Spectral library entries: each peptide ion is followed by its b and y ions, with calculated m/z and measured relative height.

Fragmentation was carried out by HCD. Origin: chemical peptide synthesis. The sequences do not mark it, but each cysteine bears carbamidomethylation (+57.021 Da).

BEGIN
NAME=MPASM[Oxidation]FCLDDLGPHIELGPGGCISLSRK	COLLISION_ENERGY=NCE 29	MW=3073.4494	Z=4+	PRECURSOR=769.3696
m/z (Th)	Intensity	label
147.113	0.076	y1
229.101	0.094	b2
295.685	0.178	y5++
300.138	0.242	b3
303.214	0.036	y2
352.227	0.173	y6++
387.170	0.059	b4
390.246	0.165	y3
432.242	0.078	y7++
460.753	0.143	y8++
503.330	0.222	y4
534.205	0.057	b5
537.790	0.293	y10++
566.301	0.131	y11++
574.310	0.142	y16+++
590.362	1.000	y5
593.317	0.113	y17+++
622.843	0.065	y12++
631.012	0.420	y18+++
669.354	0.079	y19+++
681.273	0.046	b6
687.364	0.077	y13++
703.446	0.377	y6
707.697	0.060	y20+++
743.906	0.079	y14++
745.391	0.061	y21+++
794.833	0.075	b14++
798.735	0.069	y22+++
847.758	0.070	y23+++
860.962	0.117	y16++
863.477	0.105	y7
889.473	0.119	y17++
915.897	0.070	b16++
920.498	0.097	y8
925.780	0.046	y25+++
946.015	0.052	y18++
972.439	0.097	b17++
977.520	0.132	y9
1000.949	0.294	b18++
1061.042	0.085	y20++
1074.572	0.050	y10
1106.497	0.133	b21++
1117.583	0.059	y21++
1184.442	0.098	b10
1186.513	0.113	b22++
1197.599	0.055	y22++
1271.133	0.054	y23++
END

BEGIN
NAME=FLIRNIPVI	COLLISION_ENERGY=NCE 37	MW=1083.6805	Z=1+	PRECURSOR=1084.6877
m/z (Th)	Intensity	label
261.160	1.000	b2
328.223	0.261	y3
374.244	0.267	b3
530.345	0.630	b4
644.388	0.686	b5
END

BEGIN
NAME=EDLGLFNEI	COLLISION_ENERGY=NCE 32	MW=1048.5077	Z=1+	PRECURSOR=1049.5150
m/z (Th)	Intensity	label
245.077	0.443	b2
358.161	0.489	b3
415.182	1.000	b4
528.266	0.413	b5
918.420	0.385	b8
END

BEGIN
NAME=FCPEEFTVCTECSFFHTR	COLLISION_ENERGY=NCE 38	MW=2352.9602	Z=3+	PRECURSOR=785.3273
m/z (Th)	Intensity	label
175.119	0.441	y1
207.116	0.057	y3++
276.167	0.417	y2
308.106	0.514	b2
413.226	0.523	y3
560.294	0.508	y4
663.244	0.040	b5
672.777	0.100	y10++
707.362	0.354	y5
794.394	0.527	y6
954.425	0.799	y7
1083.468	0.500	y8
1184.515	0.690	y9
1344.546	1.000	y10
1443.614	0.342	y11
1544.662	0.248	y12
1691.730	0.081	y13
END

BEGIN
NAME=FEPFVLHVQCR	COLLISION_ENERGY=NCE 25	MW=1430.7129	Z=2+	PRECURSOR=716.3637
m/z (Th)	Intensity	label
175.119	0.011	y1
277.118	0.060	b2
335.150	0.012	y2
350.171	0.002	y5++
374.171	0.011	b3
406.713	0.004	y6++
456.248	0.020	y7++
463.208	0.037	y3
521.239	0.018	b4
529.782	0.011	y8++
562.277	0.045	y4
578.308	1.000	y9++
620.308	0.038	b5
642.830	0.022	y10++
699.336	0.137	y5
733.392	0.026	b6
812.420	0.129	y6
870.451	0.018	b7
911.488	0.047	y7
969.519	0.012	b8
1058.556	0.020	y8
1097.578	0.004	b9
1155.609	0.099	y9
1257.609	0.003	b10
END

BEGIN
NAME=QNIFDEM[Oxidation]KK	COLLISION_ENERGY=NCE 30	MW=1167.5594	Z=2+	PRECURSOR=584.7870
m/z (Th)	Intensity	label
147.113	0.187	y1
243.109	0.468	b2
275.208	0.129	y2
356.193	0.190	b3
407.194	0.193	y6++
422.243	0.124	y3
463.736	0.112	y7++
511.734	0.042	b8++
520.758	0.103	y8++
551.286	0.337	y4
666.313	0.527	y5
813.381	1.000	y6
926.465	0.332	y7
1022.461	0.018	b8
1040.508	0.104	y8
END

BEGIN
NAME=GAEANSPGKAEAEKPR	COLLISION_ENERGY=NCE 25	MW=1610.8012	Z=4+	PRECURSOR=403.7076
m/z (Th)	Intensity	label
129.066	0.394	b2
272.172	0.085	y2
300.677	0.132	y5++
361.537	0.161	y10+++
390.547	0.204	y11+++
400.267	0.058	y3
428.562	0.153	y12+++
452.241	0.684	y13+++
493.275	0.095	y9++
495.255	0.931	y14+++
529.309	0.057	y4
541.801	1.000	y10++
585.317	0.417	y11++
600.346	0.093	y5
642.339	0.347	y12++
677.857	0.064	y13++
800.426	0.058	y7
END

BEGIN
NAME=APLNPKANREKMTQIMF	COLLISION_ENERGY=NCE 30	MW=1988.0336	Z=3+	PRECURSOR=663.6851
m/z (Th)	Intensity	label
166.086	0.764	y1
169.097	0.266	b2
282.181	0.104	b3
297.127	0.562	y2
396.224	0.322	b4
610.349	0.050	b11++
675.869	0.141	b12++
726.393	0.108	b13++
790.422	0.760	b14++
797.416	0.224	y13++
846.964	1.000	b15++
854.437	0.145	y14++
910.979	0.118	y15++
912.485	0.294	b16++
END

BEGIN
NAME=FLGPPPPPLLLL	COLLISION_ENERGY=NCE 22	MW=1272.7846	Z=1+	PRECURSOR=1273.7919
m/z (Th)	Intensity	label
512.287	0.099	b5
609.340	0.148	b6
665.460	0.075	y6
706.392	0.078	b7
762.512	0.378	y7
803.445	0.012	b8
859.565	0.721	y8
916.529	0.199	b9
956.618	0.999	y9
1013.639	1.000	y10
1029.613	0.452	b10
1126.723	0.028	y11
1142.697	0.632	b11
END

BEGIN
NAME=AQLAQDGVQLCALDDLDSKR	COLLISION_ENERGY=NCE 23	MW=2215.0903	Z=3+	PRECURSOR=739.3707
m/z (Th)	Intensity	label
175.119	0.014	y1
200.103	0.729	b2
309.682	0.003	y5++
313.187	0.329	b3
367.196	0.039	y6++
384.224	0.126	b4
390.246	0.025	y3
424.709	0.003	y7++
481.251	0.004	y8++
505.273	0.004	y4
512.283	0.040	b5
516.770	0.005	y9++
596.785	0.015	y10++
618.357	0.018	y5
627.310	0.028	b6
653.327	0.022	y11++
717.356	0.050	y12++
733.384	0.065	y6
766.891	0.019	y13++
783.400	0.013	b8
795.401	0.186	y14++
848.411	0.025	y7
852.915	0.279	y15++
911.458	0.010	b9
916.944	0.414	y16++
952.463	0.810	y17++
961.495	0.015	y8
1009.005	1.000	y18++
1032.532	0.022	y9
1192.563	0.027	y10
1305.647	0.011	y11
1433.705	0.011	y12
END

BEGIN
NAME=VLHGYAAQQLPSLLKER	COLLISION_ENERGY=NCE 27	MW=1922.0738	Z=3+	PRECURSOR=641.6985
m/z (Th)	Intensity	label
175.119	0.034	y1
213.160	0.025	b2
273.174	0.003	y4++
304.162	0.020	y2
329.716	0.006	y5++
350.219	0.135	b3
356.692	0.018	b7++
373.232	0.013	y6++
407.240	0.032	b4
420.722	0.201	b8++
421.758	0.467	y7++
432.257	0.041	y3
478.300	0.063	y8++
484.751	0.286	b9++
541.293	0.063	b10++
545.341	0.051	y4
570.303	0.037	b5
589.819	0.005	b11++
606.359	0.014	y10++
633.336	0.007	b12++
641.341	0.094	b6
641.878	0.027	y11++
658.425	0.033	y5
677.396	0.032	y12++
712.378	0.114	b7
745.457	0.067	y6
758.928	0.036	y13++
787.438	0.193	y14++
840.436	0.144	b8
842.509	1.000	y7
855.968	0.100	y15++
874.988	0.006	b16++
912.510	0.002	y16++
955.594	0.071	y8
968.495	0.204	b9
1081.579	0.078	b10
1083.652	0.040	y9
1211.711	0.004	y10
END

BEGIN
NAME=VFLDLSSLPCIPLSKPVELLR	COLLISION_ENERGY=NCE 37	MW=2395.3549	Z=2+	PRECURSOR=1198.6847
m/z (Th)	Intensity	label
175.119	0.083	y1
247.144	0.311	b2
288.203	0.022	y2
360.228	0.066	b3
401.287	0.094	y3
475.255	0.242	b4
530.330	0.031	y4
576.361	0.031	y10++
588.339	0.073	b5
632.903	0.012	y11++
675.371	0.015	b6
726.451	0.279	y6
761.445	0.041	y13++
762.403	0.026	b7
854.546	0.088	y7
941.578	0.093	y8
1054.662	0.040	y9
1151.715	0.727	y10
1264.799	0.071	y11
1424.829	0.050	y12
1521.882	1.000	y13
1634.966	0.067	y14
1721.998	0.064	y15
1809.030	0.057	y16
END